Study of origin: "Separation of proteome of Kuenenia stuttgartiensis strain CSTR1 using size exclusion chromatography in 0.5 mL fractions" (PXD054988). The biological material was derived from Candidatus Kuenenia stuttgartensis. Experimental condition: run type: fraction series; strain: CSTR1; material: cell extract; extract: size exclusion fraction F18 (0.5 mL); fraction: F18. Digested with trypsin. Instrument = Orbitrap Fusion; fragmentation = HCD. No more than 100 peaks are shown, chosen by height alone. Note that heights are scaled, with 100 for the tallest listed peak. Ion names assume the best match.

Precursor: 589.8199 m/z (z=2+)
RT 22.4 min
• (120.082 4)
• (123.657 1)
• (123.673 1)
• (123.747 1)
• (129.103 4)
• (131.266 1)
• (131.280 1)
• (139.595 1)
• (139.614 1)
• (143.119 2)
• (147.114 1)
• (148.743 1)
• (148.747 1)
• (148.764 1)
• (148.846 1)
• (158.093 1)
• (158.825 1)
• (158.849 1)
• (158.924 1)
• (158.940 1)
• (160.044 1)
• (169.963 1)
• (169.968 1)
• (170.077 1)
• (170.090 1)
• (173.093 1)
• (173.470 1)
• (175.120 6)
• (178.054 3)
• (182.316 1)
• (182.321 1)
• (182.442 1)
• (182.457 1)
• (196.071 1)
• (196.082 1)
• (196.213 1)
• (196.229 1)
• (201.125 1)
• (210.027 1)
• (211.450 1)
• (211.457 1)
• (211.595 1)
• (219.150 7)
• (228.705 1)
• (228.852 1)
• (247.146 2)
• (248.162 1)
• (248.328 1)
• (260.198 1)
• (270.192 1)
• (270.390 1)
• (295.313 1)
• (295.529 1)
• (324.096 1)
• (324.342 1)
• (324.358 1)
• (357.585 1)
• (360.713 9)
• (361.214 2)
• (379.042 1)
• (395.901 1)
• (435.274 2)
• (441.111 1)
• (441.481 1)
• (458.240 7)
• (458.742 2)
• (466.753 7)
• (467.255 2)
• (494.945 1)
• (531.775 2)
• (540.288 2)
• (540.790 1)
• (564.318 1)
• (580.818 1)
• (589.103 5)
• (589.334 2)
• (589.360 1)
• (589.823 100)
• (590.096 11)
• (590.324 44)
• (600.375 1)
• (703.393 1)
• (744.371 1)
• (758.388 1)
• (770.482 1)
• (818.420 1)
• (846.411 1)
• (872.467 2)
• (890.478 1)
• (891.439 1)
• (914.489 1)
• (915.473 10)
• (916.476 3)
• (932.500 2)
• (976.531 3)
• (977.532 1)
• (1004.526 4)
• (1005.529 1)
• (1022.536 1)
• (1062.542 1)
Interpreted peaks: 120.082 (immonium F) | 158.093 (y1-NH3+) | 175.120 (y1+) | 219.150 (a2+) | 247.146 (b2+) | 270.192 (y2-H2O+) | 360.713 (y5++) | 361.214 (y5++ iso1) | 435.274 (y3+) | 458.240 (y7-NH3++) | 458.742 (y7-NH3++ iso1) | 466.753 (y7++) | 467.255 (y7++ iso1) | 531.775 (y8-NH3++) | 540.288 (y8++) | 540.790 (y8++ iso1) | 564.318 (y4+) | 580.818 (precursor-H2O++) | 589.823 (precursor++) | 590.324 (precursor++ iso1) | 703.393 (y5-NH3+) | 744.371 (b6+) | 758.388 (int. PDREFL) | 818.420 (y6-NH3+) | 891.439 (b7+) | 914.489 (y7-H2O+) | 915.473 (y7-NH3+) | 916.476 (y7-NH3+ iso1) | 932.500 (y7+) | 976.531 (a8+) | 977.532 (a8+ iso1) | 1004.526 (b8+) | 1005.529 (b8+ iso1) | 1062.542 (y8-NH3+)
Interpretation: VFPDREFLR [almost certain]
Modified residues: none
Chemical formula: C55H83N15O14
Calculated mass: 1177.6244 Da
Precursor error: +0.7 ppm
Backbone bonds with an ion: 7 of 8
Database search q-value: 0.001
Organism: Kuenenia stuttgartiensis